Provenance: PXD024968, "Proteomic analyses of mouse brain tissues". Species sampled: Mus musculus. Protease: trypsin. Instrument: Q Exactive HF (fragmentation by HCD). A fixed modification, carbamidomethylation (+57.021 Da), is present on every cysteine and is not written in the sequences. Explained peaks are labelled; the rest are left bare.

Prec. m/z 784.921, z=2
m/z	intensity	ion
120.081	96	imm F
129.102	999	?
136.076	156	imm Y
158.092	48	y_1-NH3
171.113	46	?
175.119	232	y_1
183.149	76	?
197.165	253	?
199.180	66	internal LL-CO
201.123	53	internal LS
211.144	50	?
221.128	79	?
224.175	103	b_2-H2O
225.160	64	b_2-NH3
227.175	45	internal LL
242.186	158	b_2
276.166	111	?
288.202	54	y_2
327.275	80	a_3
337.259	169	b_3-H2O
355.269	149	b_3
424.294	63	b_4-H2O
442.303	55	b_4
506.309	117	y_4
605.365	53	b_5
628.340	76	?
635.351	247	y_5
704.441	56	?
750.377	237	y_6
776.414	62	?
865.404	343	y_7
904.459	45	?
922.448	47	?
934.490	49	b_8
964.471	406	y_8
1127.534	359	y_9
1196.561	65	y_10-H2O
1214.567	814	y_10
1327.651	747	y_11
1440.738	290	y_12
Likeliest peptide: KLLSYVDDEAFIR
Confidence: firm
Modified residues: none
Chemical formula: C72H113N17O22
Calculated monoisotopic mass: 1567.8246 Da
Measured neutral mass: 1567.827 Da
Residues the ladder does not order: A10-F11